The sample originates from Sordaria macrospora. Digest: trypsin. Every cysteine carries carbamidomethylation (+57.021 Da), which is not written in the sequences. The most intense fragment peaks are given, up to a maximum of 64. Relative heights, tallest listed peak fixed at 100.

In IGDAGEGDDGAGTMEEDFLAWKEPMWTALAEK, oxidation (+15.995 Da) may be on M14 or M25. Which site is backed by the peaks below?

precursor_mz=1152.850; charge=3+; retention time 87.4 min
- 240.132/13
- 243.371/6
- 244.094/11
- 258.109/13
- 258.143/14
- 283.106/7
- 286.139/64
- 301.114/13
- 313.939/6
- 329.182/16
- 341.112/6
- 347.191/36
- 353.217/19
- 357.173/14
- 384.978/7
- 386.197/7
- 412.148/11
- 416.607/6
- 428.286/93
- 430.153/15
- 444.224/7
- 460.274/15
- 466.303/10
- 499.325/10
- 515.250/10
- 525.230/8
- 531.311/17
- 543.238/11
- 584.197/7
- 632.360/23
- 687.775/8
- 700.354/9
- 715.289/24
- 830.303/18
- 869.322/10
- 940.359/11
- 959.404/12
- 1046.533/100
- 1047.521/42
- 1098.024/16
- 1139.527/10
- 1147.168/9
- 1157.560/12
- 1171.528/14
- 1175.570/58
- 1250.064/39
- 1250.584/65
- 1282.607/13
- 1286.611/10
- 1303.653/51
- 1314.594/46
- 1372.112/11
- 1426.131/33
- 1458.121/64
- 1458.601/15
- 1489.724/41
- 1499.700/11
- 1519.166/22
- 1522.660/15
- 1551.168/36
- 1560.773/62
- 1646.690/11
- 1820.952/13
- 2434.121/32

The ions y(9) at 1046.533, y(10) at 1175.570 and y(13) at 1560.773 fit M14 and not M25. So it is M14: IGDAGEGDDGAGTM(ox)EEDFLAWKEPMWTALAEK.

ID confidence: 0.99
What each peak is:
* 347.191 = y(3)
* 460.274 = y(4)
* 531.311 = y(5)
* 632.360 = y(6)
* 1046.533 = y(9)
* 1175.570 = y(10)
* 1303.653 = y(11)
* 1489.724 = y(12)
* 1560.773 = y(13)
* 1820.952 = y(15)
* 1250.064 = y(21)²⁺
* 286.139 = b(3)
* 357.173 = b(4)
* 543.238 = b(6)
* 715.289 = b(8)
* 830.303 = b(9)
* 329.182 = y(3)-H2O
* 515.250 = y(9)-NH3²⁺
* 1157.560 = y(10)-H2O
* 525.230 = b(6)-H2O
* 869.322 = b(10)-H2O
* 940.359 = b(11)-H2O
* 1646.690 = b(31)-H2O²⁺
* 258.143 = a(3)
* 1147.168 = parent-NH3³⁺
* 244.094 = int. GDA
* 258.109 = int. AGE
* 301.114 = int. GDAG
* 444.224 = int. WKE